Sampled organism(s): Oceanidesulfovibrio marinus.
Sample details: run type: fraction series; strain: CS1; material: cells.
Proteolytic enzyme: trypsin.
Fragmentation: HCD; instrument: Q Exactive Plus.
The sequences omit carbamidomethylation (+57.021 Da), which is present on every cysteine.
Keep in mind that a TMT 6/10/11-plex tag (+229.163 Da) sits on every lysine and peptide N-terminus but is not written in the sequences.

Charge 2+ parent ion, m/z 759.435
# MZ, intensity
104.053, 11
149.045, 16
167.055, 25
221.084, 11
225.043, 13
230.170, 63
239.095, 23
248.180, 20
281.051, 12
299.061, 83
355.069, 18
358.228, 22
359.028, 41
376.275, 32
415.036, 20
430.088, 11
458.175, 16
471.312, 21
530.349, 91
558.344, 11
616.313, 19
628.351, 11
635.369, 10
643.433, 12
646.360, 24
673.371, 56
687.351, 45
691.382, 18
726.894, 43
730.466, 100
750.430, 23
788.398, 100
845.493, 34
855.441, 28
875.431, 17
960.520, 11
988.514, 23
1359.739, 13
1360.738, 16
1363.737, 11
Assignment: GALSDN(+0.98)SLPGK
Confidence in the match: secure
Molecular formula: C60[13C]8H114N14[15N]2O22
Theoretical neutral mass: 1516.8503 Da
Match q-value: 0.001
Protein: DNA gyrase subunit B (gyrB, A0A6P1ZNB8)
Taxon: Oceanidesulfovibrio marinus
Observed mass: 1516.855 Da
Fragment annotation:
- b6, 788.398
- y5, 730.466
- y3, 530.349
- whole tag, 230.170
- b5, 673.371
- y6, 845.493
- y1, 376.275
- b8, 988.514
- precursor-H2O++, 750.430
- b2, 358.228
- b3, 471.312
- b7, 875.431
- y4, 643.433
- b4, 558.344
- y7, 960.520